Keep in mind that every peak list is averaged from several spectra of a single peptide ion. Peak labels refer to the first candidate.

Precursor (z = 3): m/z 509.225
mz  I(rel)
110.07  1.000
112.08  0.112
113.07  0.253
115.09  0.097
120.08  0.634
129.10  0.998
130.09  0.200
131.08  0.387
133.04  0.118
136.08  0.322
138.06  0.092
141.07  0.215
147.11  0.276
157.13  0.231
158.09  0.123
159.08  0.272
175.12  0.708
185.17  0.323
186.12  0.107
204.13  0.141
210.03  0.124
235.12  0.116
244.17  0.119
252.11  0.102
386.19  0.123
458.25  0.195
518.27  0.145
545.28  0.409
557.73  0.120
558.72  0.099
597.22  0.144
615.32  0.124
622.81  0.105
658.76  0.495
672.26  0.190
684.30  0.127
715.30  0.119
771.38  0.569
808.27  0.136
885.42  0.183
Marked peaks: y1 +R (175.12), y3 +PW (458.25), y4 +S (545.28), y6 +PE (771.38), y7 +N (885.42), y12 2+ (684.30), b2 +GT (159.08), y1-NH3 (158.09), b2-H2O (141.07), a2 (131.08), HN internal (252.11), imm(H) (110.07), imm(C(cam)) (133.04)
Assignment: GTGGAC[+57.0215]HNPESPWR
Match confidence: fairly confident
Chemical formula: C63H92N22O21S

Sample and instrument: Sample organism: Escherichia coli. Fragmentation by HCD.